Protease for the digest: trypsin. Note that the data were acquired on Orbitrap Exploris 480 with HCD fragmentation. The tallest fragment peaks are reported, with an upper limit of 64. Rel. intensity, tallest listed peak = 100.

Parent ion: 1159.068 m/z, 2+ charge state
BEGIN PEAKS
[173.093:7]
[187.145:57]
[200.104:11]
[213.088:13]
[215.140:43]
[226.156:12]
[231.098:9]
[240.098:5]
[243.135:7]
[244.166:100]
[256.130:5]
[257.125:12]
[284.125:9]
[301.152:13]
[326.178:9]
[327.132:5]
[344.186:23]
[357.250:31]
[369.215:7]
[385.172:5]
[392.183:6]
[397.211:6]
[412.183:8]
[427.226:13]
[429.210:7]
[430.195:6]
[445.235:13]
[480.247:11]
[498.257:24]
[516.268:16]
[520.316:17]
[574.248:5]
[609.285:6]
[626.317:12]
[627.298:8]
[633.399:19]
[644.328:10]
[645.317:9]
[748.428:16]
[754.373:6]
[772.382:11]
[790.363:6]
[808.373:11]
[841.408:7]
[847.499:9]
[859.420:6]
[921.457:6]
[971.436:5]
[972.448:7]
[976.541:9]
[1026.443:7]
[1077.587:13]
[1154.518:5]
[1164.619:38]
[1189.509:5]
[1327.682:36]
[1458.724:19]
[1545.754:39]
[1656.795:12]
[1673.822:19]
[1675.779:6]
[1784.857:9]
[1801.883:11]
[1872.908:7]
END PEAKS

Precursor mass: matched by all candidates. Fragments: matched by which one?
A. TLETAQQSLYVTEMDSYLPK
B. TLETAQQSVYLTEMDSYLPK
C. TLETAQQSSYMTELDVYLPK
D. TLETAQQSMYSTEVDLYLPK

Final answer: D, TLETAQQSMYSTEVDLYLPK.

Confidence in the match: 99%
Matched peaks:
173.093 → int. TA
187.145 → a2
200.104 → int. AQ
213.088 → int. ET-H2O
215.140 → b2
226.156 → y2-H2O
231.098 → int. ET
243.135 → int. LE
244.166 → y2
257.125 → int. QQ
301.152 → int. TAQ
344.186 → b3
357.250 → y3
392.183 → int. DLY
429.210 → int. TAQQ
430.195 → int. ETAQ
445.235 → b4
498.257 → b5-H2O
516.268 → b5
520.316 → y4
626.317 → b6-H2O
627.298 → b6-NH3
633.399 → y5
644.328 → b6
748.428 → y6
754.373 → b7-H2O
772.382 → b7
841.408 → b8-H2O
847.499 → y7
859.420 → b8
972.448 → b9-H2O
976.541 → y8
1077.587 → y9
1164.619 → y10
1327.682 → y11
1458.724 → y12
1545.754 → y13
1656.795 → y14-NH3
1673.822 → y14
1784.857 → y15-NH3
1801.883 → y15
1872.908 → y16